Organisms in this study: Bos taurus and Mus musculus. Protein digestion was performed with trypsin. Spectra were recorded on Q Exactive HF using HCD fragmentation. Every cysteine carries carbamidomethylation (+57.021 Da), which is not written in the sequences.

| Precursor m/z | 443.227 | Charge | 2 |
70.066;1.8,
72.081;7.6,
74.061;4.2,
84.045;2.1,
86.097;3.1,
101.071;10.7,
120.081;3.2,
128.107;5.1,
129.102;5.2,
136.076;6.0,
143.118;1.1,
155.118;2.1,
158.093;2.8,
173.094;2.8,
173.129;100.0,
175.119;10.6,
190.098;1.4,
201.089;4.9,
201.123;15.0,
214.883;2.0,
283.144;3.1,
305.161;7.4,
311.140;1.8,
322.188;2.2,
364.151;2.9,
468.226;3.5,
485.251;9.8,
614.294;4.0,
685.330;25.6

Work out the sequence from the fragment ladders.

Neutral precursor mass: 884.439 Da, from m/z 443.227 at charge 2+.

y ladder, starting at 19.018 for water plus a proton, read from the C-terminus:
y1 175.119: +156.101 = R
y2 322.188: +147.069 = F
y3 485.251: +163.063 = Y
y4 614.294: +129.043 = maybe E
y5 685.330: +71.036 = A
From the end of the y ladder to the whole peptide (MH+): 200.12 = a gap consistent with L/I + S, or T + V

Combined: [gap 200.12]A[gap 129.043]YFR. These steps give only the mass of each gap.

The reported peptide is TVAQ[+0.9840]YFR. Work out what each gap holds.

The gap of 200.12 is TV, calculated 200.116.
The gap of 129.043 is Q[+0.9840], calculated 129.043.
Calculated mass 884.439 Da; observed 884.439 Da.

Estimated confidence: 99%
Peak annotations: 175.119 is y1, 322.188 is y2, 485.251 is y3, 614.294 is y4, 685.330 is y5, 201.123 is b2, 158.093 is y1-NH3, 305.161 is y2-NH3, 468.226 is y3-NH3, 74.061 is a1, 173.129 is a2, 201.089 is int(AQ[+0.9840]), 283.144 is int(YF-CO), 311.140 is int(YF), 364.151 is int(AQ[+0.9840]Y), 72.081 is imm(V), 120.081 is imm(F), 136.076 is imm(Y)